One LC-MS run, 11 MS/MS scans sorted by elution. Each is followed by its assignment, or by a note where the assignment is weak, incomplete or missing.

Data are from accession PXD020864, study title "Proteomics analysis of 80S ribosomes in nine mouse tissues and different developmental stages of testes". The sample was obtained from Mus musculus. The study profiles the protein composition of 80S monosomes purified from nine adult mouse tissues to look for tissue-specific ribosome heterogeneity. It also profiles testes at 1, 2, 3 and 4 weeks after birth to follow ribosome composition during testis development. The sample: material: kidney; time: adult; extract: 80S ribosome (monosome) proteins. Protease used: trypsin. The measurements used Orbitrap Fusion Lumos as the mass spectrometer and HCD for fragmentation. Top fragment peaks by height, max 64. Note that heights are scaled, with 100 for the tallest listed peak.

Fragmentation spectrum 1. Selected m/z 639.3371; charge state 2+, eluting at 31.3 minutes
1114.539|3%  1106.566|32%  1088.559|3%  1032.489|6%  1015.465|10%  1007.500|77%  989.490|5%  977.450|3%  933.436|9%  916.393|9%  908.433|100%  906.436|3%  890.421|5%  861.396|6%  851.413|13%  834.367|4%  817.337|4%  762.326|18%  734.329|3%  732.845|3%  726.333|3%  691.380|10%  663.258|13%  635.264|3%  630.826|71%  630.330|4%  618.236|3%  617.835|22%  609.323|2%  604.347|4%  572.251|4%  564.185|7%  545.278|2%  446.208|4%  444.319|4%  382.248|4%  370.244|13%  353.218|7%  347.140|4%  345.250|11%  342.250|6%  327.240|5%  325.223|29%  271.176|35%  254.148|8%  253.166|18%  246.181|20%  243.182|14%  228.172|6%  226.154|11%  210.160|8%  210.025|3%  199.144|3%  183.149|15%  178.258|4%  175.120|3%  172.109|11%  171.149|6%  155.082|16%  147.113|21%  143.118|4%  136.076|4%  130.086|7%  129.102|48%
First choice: (+43.01)-KVVGC(+57.02)SC(+57.02)VVVK
Confidence in the match: strong, 90%
Peaks accounted for:
1114.539|3% [b10-17]  1106.566|32% [y10]  1088.559|3% [y10-18]  1032.489|6% [b9]  1015.465|10% [b9-17]  1007.500|77% [y9]  989.490|5% [y9-18]  977.450|3% [?]  933.436|9% [b8]  916.393|9% [b8-17]  908.433|100% [y8]  906.436|3% [?]  890.421|5% [y8-18]  861.396|6% [?]  851.413|13% [y7]  834.367|4% [b7]  817.337|4% [b7-17]  762.326|18% [?]  734.329|3% [?]  732.845|3% [?]  726.333|3% [?]  691.380|10% [y6]  663.258|13% [?]  635.264|3% [?]  630.826|71% [precursor-17(2+)]  630.330|4% [precursor-18(2+)]  618.236|3% [?]  617.835|22% [?]  609.323|2% [?]  604.347|4% [y5]  572.251|4% [?]  564.185|7% [?]  545.278|2% [y10-17(2+)]  446.208|4% [y8-17(2+)]  444.319|4% [y4]  382.248|4% [?]  370.244|13% [b3]  353.218|7% [b3-17]  347.140|4% [internal SC(+57.02)V]  345.250|11% [y3]  342.250|6% [a3]  327.240|5% [y3-18]  325.223|29% [?]  271.176|35% [b2]  254.148|8% [b2-17]  253.166|18% [b2-18]  246.181|20% [y2]  243.182|14% [a2]  228.172|6% [y2-18]  226.154|11% [?]  210.160|8% [?]  210.025|3% [?]  199.144|3% [internal VV]  183.149|15% [?]  178.258|4% [?]  175.120|3% [?]  172.109|11% [b1]  171.149|6% [internal VV-28]  155.082|16% [?]  147.113|21% [y1]  143.118|4% [?]  136.076|4% [?]  130.086|7% [y1-17]  129.102|48% [y1-18]

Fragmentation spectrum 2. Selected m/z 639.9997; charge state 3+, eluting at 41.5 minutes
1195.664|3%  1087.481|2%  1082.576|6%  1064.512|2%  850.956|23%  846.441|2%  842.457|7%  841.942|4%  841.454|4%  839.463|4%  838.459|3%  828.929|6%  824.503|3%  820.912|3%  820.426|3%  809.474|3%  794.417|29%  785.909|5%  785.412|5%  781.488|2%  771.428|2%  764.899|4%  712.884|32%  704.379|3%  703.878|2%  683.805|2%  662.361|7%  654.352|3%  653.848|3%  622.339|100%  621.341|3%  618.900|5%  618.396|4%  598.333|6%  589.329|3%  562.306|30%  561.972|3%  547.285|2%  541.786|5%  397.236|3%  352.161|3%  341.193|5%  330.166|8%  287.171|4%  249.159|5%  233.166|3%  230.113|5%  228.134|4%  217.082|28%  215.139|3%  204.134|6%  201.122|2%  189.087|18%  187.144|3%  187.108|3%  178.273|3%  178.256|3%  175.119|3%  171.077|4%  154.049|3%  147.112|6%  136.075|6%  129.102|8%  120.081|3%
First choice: SELYTQIASDRLQAHGK at M+1
Confidence in the match: very strong, 99%
Peaks accounted for:
1195.664|3% [y11]  1087.481|2% [?]  1082.576|6% [y10]  1064.512|2% [?]  850.956|23% [y15(2+)]  846.441|2% [?]  842.457|7% [?]  841.942|4% [y15-18(2+)]  841.454|4% [?]  839.463|4% [?]  838.459|3% [?]  828.929|6% [?]  824.503|3% [?]  820.912|3% [?]  820.426|3% [?]  809.474|3% [y7]  794.417|29% [y14(2+)]  785.909|5% [y14-17(2+)]  785.412|5% [y14-18(2+)]  781.488|2% [?]  771.428|2% [?]  764.899|4% [?]  712.884|32% [y13(2+)]  704.379|3% [y13-17(2+)]  703.878|2% [y13-18(2+)]  683.805|2% [?]  662.361|7% [y12(2+)]  654.352|3% [y12-17(2+) iso1]  653.848|3% [y12-17(2+)]  622.339|100% [?]  621.341|3% [?]  618.900|5% [?]  618.396|4% [?]  598.333|6% [y11(2+)]  589.329|3% [y11-18(2+)]  562.306|30% [?]  561.972|3% [?]  547.285|2% [?]  541.786|5% [y10(2+)]  397.236|3% [?]  352.161|3% [?]  341.193|5% [y3]  330.166|8% [b3]  287.171|4% [?]  249.159|5% [?]  233.166|3% [?]  230.113|5% [internal TQ]  228.134|4% [?]  217.082|28% [b2]  215.139|3% [?]  204.134|6% [y2]  201.122|2% [?]  189.087|18% [a2]  187.144|3% [?]  187.108|3% [y2-17]  178.273|3% [?]  178.256|3% [?]  175.119|3% [?]  171.077|4% [?]  154.049|3% [?]  147.112|6% [y1]  136.075|6% [imm. Y]  129.102|8% [y1-18]  120.081|3% [?]

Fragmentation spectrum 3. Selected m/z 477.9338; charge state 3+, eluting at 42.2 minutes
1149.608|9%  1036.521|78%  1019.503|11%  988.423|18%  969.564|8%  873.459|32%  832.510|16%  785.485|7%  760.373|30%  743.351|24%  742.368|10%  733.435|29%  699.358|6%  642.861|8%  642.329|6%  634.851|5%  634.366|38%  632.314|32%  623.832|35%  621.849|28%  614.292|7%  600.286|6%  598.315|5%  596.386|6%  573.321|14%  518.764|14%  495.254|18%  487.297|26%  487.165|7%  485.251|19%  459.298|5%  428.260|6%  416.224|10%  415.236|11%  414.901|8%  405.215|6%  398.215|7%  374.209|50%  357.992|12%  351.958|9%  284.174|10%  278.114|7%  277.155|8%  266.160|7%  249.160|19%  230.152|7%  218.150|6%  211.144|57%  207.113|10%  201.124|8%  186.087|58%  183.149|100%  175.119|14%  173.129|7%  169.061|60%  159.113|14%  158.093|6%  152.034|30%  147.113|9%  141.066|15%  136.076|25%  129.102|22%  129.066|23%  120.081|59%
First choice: (+43.01)-FSGKHVVFIAQR
Confidence in the match: very weak, 35%
Other contenders: FSGK(+43.01)HVVFIAQR (very weak, 25%)
These differ only in where the modification sits.
Peaks accounted for for the first candidate:
1149.608|9% [?]  1036.521|78% [?]  1019.503|11% [?]  988.423|18% [?]  969.564|8% [y8]  873.459|32% [?]  832.510|16% [y7]  785.485|7% [?]  760.373|30% [?]  743.351|24% [?]  742.368|10% [?]  733.435|29% [y6]  699.358|6% [b6]  642.861|8% [?]  642.329|6% [?]  634.851|5% [?]  634.366|38% [y5]  632.314|32% [?]  623.832|35% [?]  621.849|28% [?]  614.292|7% [?]  600.286|6% [b5]  598.315|5% [?]  596.386|6% [?]  573.321|14% [?]  518.764|14% [?]  495.254|18% [?]  487.297|26% [y4]  487.165|7% [?]  485.251|19% [?]  459.298|5% [internal VVFI]  428.260|6% [?]  416.224|10% [?]  415.236|11% [?]  414.901|8% [?]  405.215|6% [?]  398.215|7% [?]  374.209|50% [y3]  357.992|12% [?]  351.958|9% [?]  284.174|10% [?]  278.114|7% [b2]  277.155|8% [?]  266.160|7% [?]  249.160|19% [?]  230.152|7% [?]  218.150|6% [?]  211.144|57% [?]  207.113|10% [?]  201.124|8% [?]  186.087|58% [?]  183.149|100% [?]  175.119|14% [y1]  173.129|7% [?]  169.061|60% [?]  159.113|14% [?]  158.093|6% [y1-17]  152.034|30% [?]  147.113|9% [?]  141.066|15% [?]  136.076|25% [?]  129.102|22% [?]  129.066|23% [?]  120.081|59% [imm. F]

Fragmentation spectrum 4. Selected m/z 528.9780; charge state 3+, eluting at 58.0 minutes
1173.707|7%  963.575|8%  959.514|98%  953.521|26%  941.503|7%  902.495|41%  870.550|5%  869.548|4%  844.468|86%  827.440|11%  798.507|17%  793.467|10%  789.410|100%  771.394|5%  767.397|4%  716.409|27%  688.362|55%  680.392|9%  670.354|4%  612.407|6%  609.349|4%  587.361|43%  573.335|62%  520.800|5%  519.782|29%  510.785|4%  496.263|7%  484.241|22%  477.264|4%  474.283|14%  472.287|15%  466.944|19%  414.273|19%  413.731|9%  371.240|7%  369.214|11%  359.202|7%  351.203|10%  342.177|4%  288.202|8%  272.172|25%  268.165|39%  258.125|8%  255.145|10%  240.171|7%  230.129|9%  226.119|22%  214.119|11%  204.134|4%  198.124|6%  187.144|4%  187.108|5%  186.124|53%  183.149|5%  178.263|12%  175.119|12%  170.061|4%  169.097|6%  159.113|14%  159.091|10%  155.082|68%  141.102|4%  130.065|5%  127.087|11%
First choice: SVPQPLGIIAIHPSR
Confidence in the match: strong, 90%
Peaks accounted for:
1173.707|7% [y11]  963.575|8% [y9]  959.514|98% [?]  953.521|26% [?]  941.503|7% [?]  902.495|41% [?]  870.550|5% [?]  869.548|4% [?]  844.468|86% [?]  827.440|11% [?]  798.507|17% [?]  793.467|10% [y7]  789.410|100% [?]  771.394|5% [?]  767.397|4% [?]  716.409|27% [?]  688.362|55% [?]  680.392|9% [y6]  670.354|4% [?]  612.407|6% [?]  609.349|4% [y5]  587.361|43% [y11(2+)]  573.335|62% [?]  520.800|5% [?]  519.782|29% [?]  510.785|4% [?]  496.263|7% [y4]  484.241|22% [?]  477.264|4% [?]  474.283|14% [?]  472.287|15% [?]  466.944|19% [y13(3+)]  414.273|19% [?]  413.731|9% [?]  371.240|7% [?]  369.214|11% [?]  359.202|7% [y3]  351.203|10% [?]  342.177|4% [y3-17]  288.202|8% [?]  272.172|25% [?]  268.165|39% [?]  258.125|8% [?]  255.145|10% [?]  240.171|7% [?]  230.129|9% [?]  226.119|22% [?]  214.119|11% [?]  204.134|4% [?]  198.124|6% [?]  187.144|4% [?]  187.108|5% [b2]  186.124|53% [?]  183.149|5% [?]  178.263|12% [?]  175.119|12% [y1]  170.061|4% [?]  169.097|6% [b2-18]  159.113|14% [a2]  159.091|10% [?]  155.082|68% [?]  141.102|4% [?]  130.065|5% [?]  127.087|11% [?]

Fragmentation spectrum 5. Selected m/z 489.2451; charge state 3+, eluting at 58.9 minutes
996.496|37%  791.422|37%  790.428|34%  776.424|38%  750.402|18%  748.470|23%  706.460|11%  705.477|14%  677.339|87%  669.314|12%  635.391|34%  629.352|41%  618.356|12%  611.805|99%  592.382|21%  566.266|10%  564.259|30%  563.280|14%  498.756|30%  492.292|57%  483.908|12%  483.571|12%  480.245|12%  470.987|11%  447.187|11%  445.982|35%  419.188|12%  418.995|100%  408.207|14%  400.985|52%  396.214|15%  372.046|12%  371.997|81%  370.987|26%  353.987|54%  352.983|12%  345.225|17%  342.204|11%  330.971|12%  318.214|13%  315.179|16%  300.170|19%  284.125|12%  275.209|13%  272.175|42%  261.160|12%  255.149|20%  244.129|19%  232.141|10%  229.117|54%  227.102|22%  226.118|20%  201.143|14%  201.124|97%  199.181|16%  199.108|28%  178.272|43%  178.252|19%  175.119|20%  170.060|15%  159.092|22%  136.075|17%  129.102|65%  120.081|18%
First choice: KDPEGYFHFIGR
Confidence in the match: very strong, 99%
Peaks accounted for:
996.496|37% [y8]  791.422|37% [?]  790.428|34% [?]  776.424|38% [y6]  750.402|18% [?]  748.470|23% [?]  706.460|11% [?]  705.477|14% [?]  677.339|87% [?]  669.314|12% [y11(2+)]  635.391|34% [?]  629.352|41% [y5]  618.356|12% [?]  611.805|99% [y10(2+)]  592.382|21% [?]  566.266|10% [?]  564.259|30% [?]  563.280|14% [y9(2+)]  498.756|30% [y8(2+)]  492.292|57% [y4]  483.908|12% [precursor-17(3+) iso1]  483.571|12% [precursor-17(3+)]  480.245|12% [?]  470.987|11% [?]  447.187|11% [internal PEGY]  445.982|35% [?]  419.188|12% [b7(2+)]  418.995|100% [?]  408.207|14% [y10(3+)]  400.985|52% [?]  396.214|15% [?]  372.046|12% [?]  371.997|81% [?]  370.987|26% [?]  353.987|54% [?]  352.983|12% [?]  345.225|17% [y3]  342.204|11% [?]  330.971|12% [?]  318.214|13% [?]  315.179|16% [y5(2+)]  300.170|19% [?]  284.125|12% [internal PEG]  275.209|13% [?]  272.175|42% [?]  261.160|12% [?]  255.149|20% [?]  244.129|19% [b2]  232.141|10% [y2]  229.117|54% [?]  227.102|22% [b2-17]  226.118|20% [b2-18]  201.143|14% [?]  201.124|97% [?]  199.181|16% [?]  199.108|28% [?]  178.272|43% [?]  178.252|19% [?]  175.119|20% [y1]  170.060|15% [?]  159.092|22% [?]  136.075|17% [imm. Y]  129.102|65% [?]  120.081|18% [imm. F]

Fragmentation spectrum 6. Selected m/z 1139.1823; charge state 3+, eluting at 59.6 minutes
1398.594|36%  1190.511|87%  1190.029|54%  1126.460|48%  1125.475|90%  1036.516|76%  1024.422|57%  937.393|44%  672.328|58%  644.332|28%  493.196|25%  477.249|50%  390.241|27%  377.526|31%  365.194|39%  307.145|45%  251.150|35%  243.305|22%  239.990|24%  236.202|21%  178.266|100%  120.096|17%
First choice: LHNPPTVNYPPNQGQMDLC(+57.02)ITSGC(+57.02)QDGLC(+57.02)K at M+1
Confidence in the match: moderate, 80%
Peaks accounted for:
1398.594|36% [y12]  1190.511|87% [?]  1190.029|54% [y21(2+)]  1126.460|48% [?]  1125.475|90% [y10]  1036.516|76% [b9]  1024.422|57% [y9]  937.393|44% [y8]  672.328|58% [?]  644.332|28% [?]  493.196|25% [?]  477.249|50% [y4]  390.241|27% [?]  377.526|31% [?]  365.194|39% [b3]  307.145|45% [y2]  251.150|35% [b2]  243.305|22% [?]  239.990|24% [?]  236.202|21% [?]  178.266|100% [?]  120.096|17% [?]

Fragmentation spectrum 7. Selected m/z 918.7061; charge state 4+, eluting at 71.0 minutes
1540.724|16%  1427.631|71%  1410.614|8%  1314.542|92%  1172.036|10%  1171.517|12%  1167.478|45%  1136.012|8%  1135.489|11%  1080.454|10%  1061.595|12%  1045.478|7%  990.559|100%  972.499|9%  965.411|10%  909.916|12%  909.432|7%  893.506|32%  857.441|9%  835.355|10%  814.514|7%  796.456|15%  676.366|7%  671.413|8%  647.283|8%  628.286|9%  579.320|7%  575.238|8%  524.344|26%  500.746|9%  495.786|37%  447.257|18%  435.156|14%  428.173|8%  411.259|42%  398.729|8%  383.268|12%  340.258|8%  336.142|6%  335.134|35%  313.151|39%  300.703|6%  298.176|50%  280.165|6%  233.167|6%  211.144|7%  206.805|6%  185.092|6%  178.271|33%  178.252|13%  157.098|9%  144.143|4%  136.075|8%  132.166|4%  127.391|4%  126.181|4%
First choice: QTTNFENPIYAEMDTEQKEAVAVAPPPSPSLPAK at M+1
Confidence in the match: weak, 60%
Peaks accounted for:
1540.724|16% [?]  1427.631|71% [?]  1410.614|8% [?]  1314.542|92% [?]  1172.036|10% [?]  1171.517|12% [?]  1167.478|45% [?]  1136.012|8% [?]  1135.489|11% [b19(2+)]  1080.454|10% [?]  1061.595|12% [y11]  1045.478|7% [?]  990.559|100% [y10]  972.499|9% [?]  965.411|10% [?]  909.916|12% [?]  909.432|7% [?]  893.506|32% [y9]  857.441|9% [?]  835.355|10% [b7]  814.514|7% [?]  796.456|15% [y8]  676.366|7% [?]  671.413|8% [?]  647.283|8% [?]  628.286|9% [?]  579.320|7% [?]  575.238|8% [b5-17]  524.344|26% [?]  500.746|9% [?]  495.786|37% [y10(2+)]  447.257|18% [y9(2+)]  435.156|14% [?]  428.173|8% [b4-17]  411.259|42% [y4-17]  398.729|8% [y8(2+)]  383.268|12% [?]  340.258|8% [?]  336.142|6% [?]  335.134|35% [?]  313.151|39% [b3-18]  300.703|6% [?]  298.176|50% [y3-17]  280.165|6% [?]  233.167|6% [?]  211.144|7% [internal PI]  206.805|6% [?]  185.092|6% [internal PS]  178.271|33% [?]  178.252|13% [?]  157.098|9% [internal PS-28]  144.143|4% [?]  136.075|8% [imm. Y]  132.166|4% [?]  127.391|4% [?]  126.181|4% [?]

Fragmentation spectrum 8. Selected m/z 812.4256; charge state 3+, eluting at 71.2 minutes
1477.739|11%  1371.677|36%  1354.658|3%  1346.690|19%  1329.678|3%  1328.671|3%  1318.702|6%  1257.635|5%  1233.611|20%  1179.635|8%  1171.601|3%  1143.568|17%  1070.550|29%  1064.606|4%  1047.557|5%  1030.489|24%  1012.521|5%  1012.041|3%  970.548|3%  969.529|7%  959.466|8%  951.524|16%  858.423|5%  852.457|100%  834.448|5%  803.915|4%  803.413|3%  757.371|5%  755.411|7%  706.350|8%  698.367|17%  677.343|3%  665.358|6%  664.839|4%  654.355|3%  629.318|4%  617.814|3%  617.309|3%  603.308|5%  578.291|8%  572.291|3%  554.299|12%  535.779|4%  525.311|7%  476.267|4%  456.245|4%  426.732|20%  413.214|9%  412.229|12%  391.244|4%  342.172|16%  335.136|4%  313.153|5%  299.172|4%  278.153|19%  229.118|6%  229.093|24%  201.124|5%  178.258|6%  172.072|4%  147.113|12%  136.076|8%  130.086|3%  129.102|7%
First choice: (+43.01)-AGGLATTGDKDILDIVPTEIHQK
Confidence in the match: strong, 85%
Peaks accounted for:
1477.739|11% [?]  1371.677|36% [b14]  1354.658|3% [b14-17]  1346.690|19% [?]  1329.678|3% [?]  1328.671|3% [?]  1318.702|6% [?]  1257.635|5% [?]  1233.611|20% [?]  1179.635|8% [y10]  1171.601|3% [?]  1143.568|17% [b12]  1070.550|29% [?]  1064.606|4% [y9]  1047.557|5% [y19(2+)]  1030.489|24% [b11]  1012.521|5% [b20(2+)]  1012.041|3% [y18(2+)]  970.548|3% [?]  969.529|7% [?]  959.466|8% [?]  951.524|16% [y8]  858.423|5% [?]  852.457|100% [y7]  834.448|5% [y7-18]  803.915|4% [?]  803.413|3% [?]  757.371|5% [?]  755.411|7% [y6]  706.350|8% [internal PTEIHQ]  698.367|17% [?]  677.343|3% [b14-18(2+)]  665.358|6% [?]  664.839|4% [?]  654.355|3% [y5]  629.318|4% [?]  617.814|3% [?]  617.309|3% [?]  603.308|5% [?]  578.291|8% [internal PTEIH]  572.291|3% [b12(2+)]  554.299|12% [?]  535.779|4% [?]  525.311|7% [y4]  476.267|4% [y8(2+)]  456.245|4% [?]  426.732|20% [y7(2+)]  413.214|9% [b5]  412.229|12% [y3]  391.244|4% [?]  342.172|16% [b4]  335.136|4% [?]  313.153|5% [?]  299.172|4% [internal GGLA]  278.153|19% [?]  229.118|6% [internal DI]  229.093|24% [b3]  201.124|5% [internal DI-28]  178.258|6% [?]  172.072|4% [b2]  147.113|12% [y1]  136.076|8% [?]  130.086|3% [y1-17]  129.102|7% [y1-18]

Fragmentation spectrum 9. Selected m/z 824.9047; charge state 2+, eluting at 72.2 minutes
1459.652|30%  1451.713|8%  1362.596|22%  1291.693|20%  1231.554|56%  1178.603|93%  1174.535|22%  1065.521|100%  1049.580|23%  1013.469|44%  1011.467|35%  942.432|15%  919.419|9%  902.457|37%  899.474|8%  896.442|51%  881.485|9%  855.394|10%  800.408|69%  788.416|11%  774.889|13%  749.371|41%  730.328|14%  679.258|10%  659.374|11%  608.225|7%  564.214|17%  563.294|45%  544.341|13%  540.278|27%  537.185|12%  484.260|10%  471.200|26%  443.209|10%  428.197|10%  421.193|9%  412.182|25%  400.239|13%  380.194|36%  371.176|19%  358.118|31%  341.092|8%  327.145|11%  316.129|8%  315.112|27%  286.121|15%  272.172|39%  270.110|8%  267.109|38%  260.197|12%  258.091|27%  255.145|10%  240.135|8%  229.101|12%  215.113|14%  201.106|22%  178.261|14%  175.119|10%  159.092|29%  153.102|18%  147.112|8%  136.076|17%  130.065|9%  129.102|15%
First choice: (+43.01)-GPC(+57.02)IIYNEDNGIIK
Confidence in the match: moderate, 80%
Peaks accounted for:
1459.652|30% [?]  1451.713|8% [y12]  1362.596|22% [?]  1291.693|20% [y11]  1231.554|56% [?]  1178.603|93% [y10]  1174.535|22% [?]  1065.521|100% [y9]  1049.580|23% [?]  1013.469|44% [?]  1011.467|35% [?]  942.432|15% [?]  919.419|9% [?]  902.457|37% [y8]  899.474|8% [?]  896.442|51% [?]  881.485|9% [?]  855.394|10% [?]  800.408|69% [?]  788.416|11% [y7]  774.889|13% [y13(2+)]  749.371|41% [?]  730.328|14% [?]  679.258|10% [?]  659.374|11% [y6]  608.225|7% [?]  564.214|17% [?]  563.294|45% [?]  544.341|13% [y5]  540.278|27% [?]  537.185|12% [?]  484.260|10% [internal PC(+57.02)II]  471.200|26% [b4]  443.209|10% [a4]  428.197|10% [?]  421.193|9% [?]  412.182|25% [?]  400.239|13% [?]  380.194|36% [?]  371.176|19% [internal PC(+57.02)I]  358.118|31% [b3]  341.092|8% [?]  327.145|11% [?]  316.129|8% [?]  315.112|27% [?]  286.121|15% [?]  272.172|39% [?]  270.110|8% [?]  267.109|38% [?]  260.197|12% [y2]  258.091|27% [?]  255.145|10% [?]  240.135|8% [?]  229.101|12% [?]  215.113|14% [?]  201.106|22% [?]  178.261|14% [?]  175.119|10% [?]  159.092|29% [?]  153.102|18% [?]  147.112|8% [y1]  136.076|17% [imm. Y]  130.065|9% [?]  129.102|15% [y1-18]

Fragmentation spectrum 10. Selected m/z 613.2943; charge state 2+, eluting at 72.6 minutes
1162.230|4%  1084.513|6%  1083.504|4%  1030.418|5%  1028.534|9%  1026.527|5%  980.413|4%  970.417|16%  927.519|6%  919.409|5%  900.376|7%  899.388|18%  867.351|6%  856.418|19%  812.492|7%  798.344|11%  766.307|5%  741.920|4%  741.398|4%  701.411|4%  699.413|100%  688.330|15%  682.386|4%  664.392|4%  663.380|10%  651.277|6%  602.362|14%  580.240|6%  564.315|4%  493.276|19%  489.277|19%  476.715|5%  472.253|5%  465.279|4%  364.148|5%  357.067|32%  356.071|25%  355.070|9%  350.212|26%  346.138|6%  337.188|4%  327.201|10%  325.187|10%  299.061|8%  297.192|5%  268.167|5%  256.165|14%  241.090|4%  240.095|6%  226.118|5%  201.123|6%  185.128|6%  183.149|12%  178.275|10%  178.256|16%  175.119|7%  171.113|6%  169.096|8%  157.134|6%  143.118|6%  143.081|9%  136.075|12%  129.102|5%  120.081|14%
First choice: (+43.01)-VIATFAC(+57.02)SGEK
Confidence in the match: strong, 85%
Peaks accounted for:
1162.230|4% [?]  1084.513|6% [?]  1083.504|4% [y10]  1030.418|5% [?]  1028.534|9% [?]  1026.527|5% [?]  980.413|4% [?]  970.417|16% [y9]  927.519|6% [?]  919.409|5% [?]  900.376|7% [?]  899.388|18% [y8]  867.351|6% [?]  856.418|19% [?]  812.492|7% [?]  798.344|11% [y7]  766.307|5% [?]  741.920|4% [?]  741.398|4% [?]  701.411|4% [?]  699.413|100% [?]  688.330|15% [?]  682.386|4% [?]  664.392|4% [?]  663.380|10% [?]  651.277|6% [y6]  602.362|14% [?]  580.240|6% [y5]  564.315|4% [?]  493.276|19% [?]  489.277|19% [?]  476.715|5% [y9-18(2+)]  472.253|5% [?]  465.279|4% [?]  364.148|5% [?]  357.067|32% [?]  356.071|25% [?]  355.070|9% [?]  350.212|26% [?]  346.138|6% [?]  337.188|4% [?]  327.201|10% [b3]  325.187|10% [?]  299.061|8% [?]  297.192|5% [?]  268.167|5% [?]  256.165|14% [b2]  241.090|4% [?]  240.095|6% [?]  226.118|5% [?]  201.123|6% [?]  185.128|6% [?]  183.149|12% [?]  178.275|10% [?]  178.256|16% [?]  175.119|7% [?]  171.113|6% [?]  169.096|8% [?]  157.134|6% [?]  143.118|6% [?]  143.081|9% [b1]  136.075|12% [?]  129.102|5% [y1-18]  120.081|14% [imm. F]

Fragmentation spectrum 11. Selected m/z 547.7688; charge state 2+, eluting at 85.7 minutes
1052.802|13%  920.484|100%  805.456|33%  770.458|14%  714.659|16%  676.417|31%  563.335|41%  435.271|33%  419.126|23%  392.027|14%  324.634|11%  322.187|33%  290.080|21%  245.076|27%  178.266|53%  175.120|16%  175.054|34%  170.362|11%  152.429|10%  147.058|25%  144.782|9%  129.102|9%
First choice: (+43.01)-MDELQLFR
Confidence in the match: strong, 90%
Peaks accounted for:
1052.802|13% [?]  920.484|100% [y7]  805.456|33% [y6]  770.458|14% [?]  714.659|16% [?]  676.417|31% [y5]  563.335|41% [y4]  435.271|33% [y3]  419.126|23% [b3]  392.027|14% [?]  324.634|11% [?]  322.187|33% [y2]  290.080|21% [b2]  245.076|27% [internal DE]  178.266|53% [?]  175.120|16% [y1]  175.054|34% [b1]  170.362|11% [?]  152.429|10% [?]  147.058|25% [a1]  144.782|9% [?]  129.102|9% [?]